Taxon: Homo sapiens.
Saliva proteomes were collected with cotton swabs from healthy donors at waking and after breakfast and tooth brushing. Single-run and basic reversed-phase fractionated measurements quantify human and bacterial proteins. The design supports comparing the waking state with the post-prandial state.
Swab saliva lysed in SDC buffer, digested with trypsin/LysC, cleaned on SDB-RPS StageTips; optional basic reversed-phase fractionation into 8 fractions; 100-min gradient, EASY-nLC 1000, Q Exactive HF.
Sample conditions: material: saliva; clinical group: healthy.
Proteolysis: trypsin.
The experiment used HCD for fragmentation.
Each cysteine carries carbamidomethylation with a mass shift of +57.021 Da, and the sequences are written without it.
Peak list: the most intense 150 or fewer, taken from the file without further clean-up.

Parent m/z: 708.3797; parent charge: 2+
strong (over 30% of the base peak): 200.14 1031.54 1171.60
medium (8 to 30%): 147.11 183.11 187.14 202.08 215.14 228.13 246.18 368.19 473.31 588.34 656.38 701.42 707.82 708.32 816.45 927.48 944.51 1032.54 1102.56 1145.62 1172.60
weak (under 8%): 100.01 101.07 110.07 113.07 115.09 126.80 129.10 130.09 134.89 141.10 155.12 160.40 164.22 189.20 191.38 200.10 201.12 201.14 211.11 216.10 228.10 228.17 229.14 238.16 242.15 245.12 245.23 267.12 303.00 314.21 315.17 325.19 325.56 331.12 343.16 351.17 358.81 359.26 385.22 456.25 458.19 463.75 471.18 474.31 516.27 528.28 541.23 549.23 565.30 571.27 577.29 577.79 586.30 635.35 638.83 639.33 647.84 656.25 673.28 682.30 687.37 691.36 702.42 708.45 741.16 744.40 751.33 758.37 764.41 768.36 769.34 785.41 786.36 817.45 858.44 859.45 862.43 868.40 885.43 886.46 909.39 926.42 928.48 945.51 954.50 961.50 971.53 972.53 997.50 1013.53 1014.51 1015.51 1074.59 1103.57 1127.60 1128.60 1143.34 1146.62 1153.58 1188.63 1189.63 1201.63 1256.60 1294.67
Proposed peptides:
1. NIR[Deamidated]SQDLDNIVK [confident, 99%]
Formula: C59H102N18O22; Monoisotopic mass: 1414.7416 Da; Precursor mass error: +2.3 ppm; Matched intensity: 63%; Backbone bonds with an ion: 10 of 11; Protein: Sciellin (SCEL, O95171); Organism: Homo sapiens; Observed mass: 1414.745 Da; Order taken from the database: N1-I2
Peak assignments: 101.07 immonium Q, 129.10 y1-18, 130.09 y1-17, 147.11 y1, 200.14 a2, 201.14 a2+i, 211.11 b2-17, 216.10 int(SQ), 228.13 b2, 228.17 y2-18, 229.14 b2+i, 245.12 int(R[Deamidated]S), 246.18 y2, 331.12 int(SQD), 343.16 int(LDN), 359.26 y3, 368.19 b3-17, 385.22 b3, 456.25 int(LDNI), 458.19 int(DLDN), 463.75 y8-18^2, 473.31 y4, 474.31 y4+i, 516.27 y9^2, 586.30 y10-17^2, 588.34 y5, 701.42 y6, 702.42 y6+i, 816.45 y7, 817.45 y7+i, 926.42 b8-17, 927.48 y8-17, 928.48 y8-17+i, 944.51 y8, 945.51 y8+i, 1013.53 y9-18, 1014.51 y9-17, 1015.51 y9-17+i, 1031.54 y9, 1032.54 y9+i, 1171.60 y10-17, 1172.60 y10-17+i, 1188.63 y10, 1189.63 y10+i